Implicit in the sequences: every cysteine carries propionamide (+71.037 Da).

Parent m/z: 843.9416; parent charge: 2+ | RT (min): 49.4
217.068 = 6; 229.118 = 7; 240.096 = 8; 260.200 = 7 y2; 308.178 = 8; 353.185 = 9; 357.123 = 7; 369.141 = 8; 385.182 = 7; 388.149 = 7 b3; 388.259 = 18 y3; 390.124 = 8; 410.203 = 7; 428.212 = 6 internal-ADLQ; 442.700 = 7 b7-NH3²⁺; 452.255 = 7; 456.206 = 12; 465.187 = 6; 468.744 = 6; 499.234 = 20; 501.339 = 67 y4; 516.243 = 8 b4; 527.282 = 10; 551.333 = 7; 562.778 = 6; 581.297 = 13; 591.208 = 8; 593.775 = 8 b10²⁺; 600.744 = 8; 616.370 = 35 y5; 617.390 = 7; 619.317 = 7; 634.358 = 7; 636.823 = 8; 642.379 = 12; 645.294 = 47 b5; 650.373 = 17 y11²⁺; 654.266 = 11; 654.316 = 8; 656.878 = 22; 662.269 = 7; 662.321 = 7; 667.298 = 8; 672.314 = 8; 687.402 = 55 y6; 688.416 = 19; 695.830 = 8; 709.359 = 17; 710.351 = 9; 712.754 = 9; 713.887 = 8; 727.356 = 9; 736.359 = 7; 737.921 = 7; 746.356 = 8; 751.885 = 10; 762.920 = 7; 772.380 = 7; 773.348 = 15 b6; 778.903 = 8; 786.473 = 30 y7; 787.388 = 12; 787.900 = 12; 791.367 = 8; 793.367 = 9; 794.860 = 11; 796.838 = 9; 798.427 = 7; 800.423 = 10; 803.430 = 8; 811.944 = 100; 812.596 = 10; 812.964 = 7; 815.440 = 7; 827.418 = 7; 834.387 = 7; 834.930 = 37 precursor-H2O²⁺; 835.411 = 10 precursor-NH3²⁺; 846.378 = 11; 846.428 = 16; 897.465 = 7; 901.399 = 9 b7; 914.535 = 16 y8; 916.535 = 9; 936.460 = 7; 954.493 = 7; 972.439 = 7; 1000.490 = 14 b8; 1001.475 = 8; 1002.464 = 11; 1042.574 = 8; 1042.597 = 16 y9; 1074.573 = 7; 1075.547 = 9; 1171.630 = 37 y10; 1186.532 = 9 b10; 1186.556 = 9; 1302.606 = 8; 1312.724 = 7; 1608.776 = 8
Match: (fo)-LMDKEQQVADLQLK (0.85)
Molecular formula: C72H123N19O25S; Backbone bonds with an ion: 10 of 13; From protein: Early endosome antigen 1 (EEA1, Q15075); Location: 448-461; Observed mass: 1685.869 Da; Residues whose order the peaks leave open: L1-D3, L13-K14

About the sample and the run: The specimen is from Homo sapiens. The sample: material: cerebral cortex; clinical group: chronic traumatic encephalopathy; extract: sarkosyl-insoluble fraction. Proteolysis was carried out with trypsin. Instrument for these spectra: timsTOF Pro.